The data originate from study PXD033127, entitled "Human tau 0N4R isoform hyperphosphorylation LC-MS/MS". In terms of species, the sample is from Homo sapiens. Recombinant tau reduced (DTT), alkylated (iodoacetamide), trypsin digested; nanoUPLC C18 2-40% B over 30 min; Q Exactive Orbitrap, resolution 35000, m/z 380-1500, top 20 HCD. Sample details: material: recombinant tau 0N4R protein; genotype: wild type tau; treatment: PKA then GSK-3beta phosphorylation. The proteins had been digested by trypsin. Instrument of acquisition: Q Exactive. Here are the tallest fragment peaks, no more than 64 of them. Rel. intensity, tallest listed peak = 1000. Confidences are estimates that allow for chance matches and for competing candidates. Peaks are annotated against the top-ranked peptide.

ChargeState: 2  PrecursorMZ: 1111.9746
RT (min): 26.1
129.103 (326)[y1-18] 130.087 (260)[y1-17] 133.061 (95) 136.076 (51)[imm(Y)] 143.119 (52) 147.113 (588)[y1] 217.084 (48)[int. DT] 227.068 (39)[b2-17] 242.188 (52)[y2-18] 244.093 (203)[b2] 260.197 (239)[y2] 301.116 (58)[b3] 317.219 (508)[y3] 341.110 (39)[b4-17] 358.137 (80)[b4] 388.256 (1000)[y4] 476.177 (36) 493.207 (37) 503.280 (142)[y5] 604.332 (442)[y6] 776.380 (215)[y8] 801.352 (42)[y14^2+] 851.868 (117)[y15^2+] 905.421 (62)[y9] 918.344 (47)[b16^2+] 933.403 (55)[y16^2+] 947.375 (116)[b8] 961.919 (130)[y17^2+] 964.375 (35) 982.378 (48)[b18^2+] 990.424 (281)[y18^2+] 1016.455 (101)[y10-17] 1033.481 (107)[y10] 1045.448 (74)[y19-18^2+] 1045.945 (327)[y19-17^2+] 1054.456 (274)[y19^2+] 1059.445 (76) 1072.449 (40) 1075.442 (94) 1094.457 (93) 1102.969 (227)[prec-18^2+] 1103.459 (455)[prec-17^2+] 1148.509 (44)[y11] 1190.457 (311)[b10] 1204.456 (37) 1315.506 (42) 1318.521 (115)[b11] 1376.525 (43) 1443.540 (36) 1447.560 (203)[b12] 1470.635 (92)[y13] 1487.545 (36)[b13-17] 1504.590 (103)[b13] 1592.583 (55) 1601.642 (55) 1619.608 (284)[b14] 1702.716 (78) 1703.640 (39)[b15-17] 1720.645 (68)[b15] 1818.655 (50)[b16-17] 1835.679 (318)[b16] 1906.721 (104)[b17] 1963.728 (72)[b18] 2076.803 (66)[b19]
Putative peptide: DQGGYTMH(+57.02)QDQEGDTDAGLK
Reliability: tentative, 55%
Next best: DQGGYTM(+57.02)HQDQEGDTDAGLK [doubtful, 35%]
Protein: Microtubule-associated protein tau (MAPT, P10636)
Location: 25-44
Protein's organism: Homo sapiens